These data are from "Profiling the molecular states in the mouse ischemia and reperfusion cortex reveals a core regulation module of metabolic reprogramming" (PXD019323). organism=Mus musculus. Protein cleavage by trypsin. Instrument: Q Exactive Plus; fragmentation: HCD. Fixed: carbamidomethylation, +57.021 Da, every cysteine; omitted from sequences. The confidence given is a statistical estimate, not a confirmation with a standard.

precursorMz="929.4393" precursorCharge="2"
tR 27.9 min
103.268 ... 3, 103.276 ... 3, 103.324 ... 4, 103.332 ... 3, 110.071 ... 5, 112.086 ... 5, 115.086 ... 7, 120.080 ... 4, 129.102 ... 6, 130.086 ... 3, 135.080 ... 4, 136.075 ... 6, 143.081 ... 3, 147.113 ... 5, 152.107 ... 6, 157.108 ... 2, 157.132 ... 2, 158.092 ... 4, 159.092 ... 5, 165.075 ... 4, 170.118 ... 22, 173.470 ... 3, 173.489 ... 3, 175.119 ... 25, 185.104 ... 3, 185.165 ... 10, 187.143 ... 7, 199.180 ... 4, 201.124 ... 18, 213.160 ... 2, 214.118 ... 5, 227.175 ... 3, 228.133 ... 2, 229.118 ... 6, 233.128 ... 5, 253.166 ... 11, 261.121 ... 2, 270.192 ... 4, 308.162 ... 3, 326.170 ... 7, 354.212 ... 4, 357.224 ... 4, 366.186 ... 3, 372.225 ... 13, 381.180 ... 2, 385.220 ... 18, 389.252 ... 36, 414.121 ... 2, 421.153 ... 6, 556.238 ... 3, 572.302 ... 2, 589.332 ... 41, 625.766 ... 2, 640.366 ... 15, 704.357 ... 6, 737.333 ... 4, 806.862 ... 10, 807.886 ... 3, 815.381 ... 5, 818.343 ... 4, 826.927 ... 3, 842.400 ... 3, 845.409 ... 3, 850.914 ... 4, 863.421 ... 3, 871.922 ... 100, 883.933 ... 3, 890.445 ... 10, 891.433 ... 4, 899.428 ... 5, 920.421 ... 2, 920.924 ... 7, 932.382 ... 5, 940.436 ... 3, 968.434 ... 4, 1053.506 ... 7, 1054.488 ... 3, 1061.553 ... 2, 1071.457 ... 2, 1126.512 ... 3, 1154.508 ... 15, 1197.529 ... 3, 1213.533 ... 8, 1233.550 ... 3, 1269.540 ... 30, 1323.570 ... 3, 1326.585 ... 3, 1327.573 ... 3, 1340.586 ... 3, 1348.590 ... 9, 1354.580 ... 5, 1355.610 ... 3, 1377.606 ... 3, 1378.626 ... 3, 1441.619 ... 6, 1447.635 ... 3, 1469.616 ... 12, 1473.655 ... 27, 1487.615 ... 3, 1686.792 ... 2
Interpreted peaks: y1 +R 175.12; y2 +K[hydroxyisobutyryl] 389.25; y4 +AE 589.33; y5 +D 704.36; y6 +W 890.45; y7 +Y 1053.51; y8 +C 1213.53; y10 +PY 1473.66; y10++ 737.33; y11++ +R 815.38; y12++ +I 871.92; b2 +DI 229.12; b3 +R 385.22; b7 968.43; b8 +W 1154.51; b9 +D 1269.54; b10 +A 1340.59; b11 +E 1469.62; y1-H2O 157.11; y1-NH3 158.09; y2-NH3 372.23; y4-NH3 572.30; y11-NH3++ 806.86; y12-NH3++ 863.42; a2 201.12; a3 357.22; a7 940.44; a8 1126.51; a11 1441.62; precursor-H2O++ 920.42; precursor-NH3++ 920.92; IR internal 270.19; PYC internal 421.15; Imm-R-NH3 112.09; Imm-Y 136.08; Imm-W 159.09
Candidate: DIRPYCYWDAEK[hydroxyisobutyryl]R
Est. probability: 90%
Alternatives: -
Mods: hydroxyisobutyrylation on K12
Molecular formula: C83H120N22O25S
Precursor error: +6.7 ppm
Intensity explained: 63%
Cleavages seen: 11 of 12
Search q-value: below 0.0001
From protein: Aspartate aminotransferase, cytoplasmic (Got1, P05201)
Residues: 155-167
Organism: Mus musculus
Observed mass: 1856.864 Da
Order not fixed by the main ion series: P4-Y5